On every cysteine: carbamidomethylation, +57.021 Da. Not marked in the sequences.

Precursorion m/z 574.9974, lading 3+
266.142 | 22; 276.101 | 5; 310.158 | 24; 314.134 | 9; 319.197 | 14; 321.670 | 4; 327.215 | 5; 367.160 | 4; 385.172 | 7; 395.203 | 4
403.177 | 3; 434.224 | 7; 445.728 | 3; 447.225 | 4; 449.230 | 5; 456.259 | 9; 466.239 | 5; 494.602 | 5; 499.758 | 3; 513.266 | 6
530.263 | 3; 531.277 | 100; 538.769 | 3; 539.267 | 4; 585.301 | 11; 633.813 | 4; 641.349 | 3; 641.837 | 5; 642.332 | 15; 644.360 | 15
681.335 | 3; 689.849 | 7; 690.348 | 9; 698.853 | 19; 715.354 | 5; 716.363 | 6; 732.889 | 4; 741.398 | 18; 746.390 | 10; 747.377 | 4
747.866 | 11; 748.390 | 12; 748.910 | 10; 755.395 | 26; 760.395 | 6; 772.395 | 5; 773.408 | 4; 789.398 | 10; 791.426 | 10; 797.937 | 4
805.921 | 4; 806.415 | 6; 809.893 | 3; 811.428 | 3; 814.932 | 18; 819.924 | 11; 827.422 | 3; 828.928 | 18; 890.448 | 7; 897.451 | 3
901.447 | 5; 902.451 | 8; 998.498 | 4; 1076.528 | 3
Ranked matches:
1. KVTLALVTHDAGGLTAR: 90%
Error: -4.9 ppm
Matched intensity: 5%
Backbone bonds with an ion: 5 of 16
Observed mass: 1721.970 Da
Order not shown by the fragments: V2-L4, A5-V7, D10-R17
Marked peaks: 760.395 (y8), 449.230 (y9^2), 998.498 (y10), 797.937 (y16^2), 897.451 (y9), 499.758 (y10^2), 641.349 (y13^2)

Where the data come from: The material is from Myxococcus xanthus. For digestion, trypsin was used. Instrument: Orbitrap Exploris 480; fragmentation: HCD.